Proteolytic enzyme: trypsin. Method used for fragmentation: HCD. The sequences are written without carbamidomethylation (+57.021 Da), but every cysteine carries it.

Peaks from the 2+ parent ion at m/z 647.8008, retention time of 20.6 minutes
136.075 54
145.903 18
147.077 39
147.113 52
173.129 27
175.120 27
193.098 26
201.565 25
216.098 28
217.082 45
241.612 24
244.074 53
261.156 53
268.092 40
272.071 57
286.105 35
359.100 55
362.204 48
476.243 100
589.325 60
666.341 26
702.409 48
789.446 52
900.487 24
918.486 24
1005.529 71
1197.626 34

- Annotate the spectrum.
  147.113 -> y1, 261.156 -> y2, 362.204 -> y3, 476.243 -> y4, 589.325 -> y5, 702.409 -> y6, 789.446 -> y7, 918.486 -> y8, 1005.529 -> y9, 900.487 -> y8-H2O, 272.071 -> b2-H2O, 359.100 -> b3-H2O, 216.098 -> internal-NT, 217.082 -> internal-SE

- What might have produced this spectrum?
  1. ECSESLINTNK (99%)

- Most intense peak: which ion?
  The ion at m/z 476.243 is y4, corresponding to the last 4 residues (NTNK), charge 1+.

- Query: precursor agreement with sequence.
  We calculate m/z 647.8008, so the error is 0.0 ppm.